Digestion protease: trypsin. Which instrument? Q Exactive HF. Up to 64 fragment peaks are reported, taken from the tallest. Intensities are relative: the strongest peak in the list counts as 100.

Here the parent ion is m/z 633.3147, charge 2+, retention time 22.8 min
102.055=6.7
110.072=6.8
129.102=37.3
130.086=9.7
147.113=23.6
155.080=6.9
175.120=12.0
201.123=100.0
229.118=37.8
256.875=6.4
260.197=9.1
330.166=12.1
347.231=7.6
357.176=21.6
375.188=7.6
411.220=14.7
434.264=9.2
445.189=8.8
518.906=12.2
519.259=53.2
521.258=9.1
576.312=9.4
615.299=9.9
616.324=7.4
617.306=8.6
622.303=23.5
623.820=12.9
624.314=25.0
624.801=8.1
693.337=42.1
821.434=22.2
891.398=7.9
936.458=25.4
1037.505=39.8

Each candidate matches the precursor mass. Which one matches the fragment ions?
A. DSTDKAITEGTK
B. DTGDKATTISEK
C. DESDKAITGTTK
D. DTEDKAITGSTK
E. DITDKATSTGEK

Pick E, DITDKATSTGEK.

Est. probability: 99%
Peak assignments:
102.055  imm. E
129.102  y1-H2O+
130.086  y1-NH3+
147.113  y1+
201.123  a2+
229.118  b2+
330.166  b3+
411.220  y8++
445.189  b4+
519.259  y10++
521.258  y5+
622.303  y6+
624.314  precursor-H2O++
624.801  precursor-NH3++
693.337  y7+
821.434  y8+
936.458  y9+
1037.505  y10+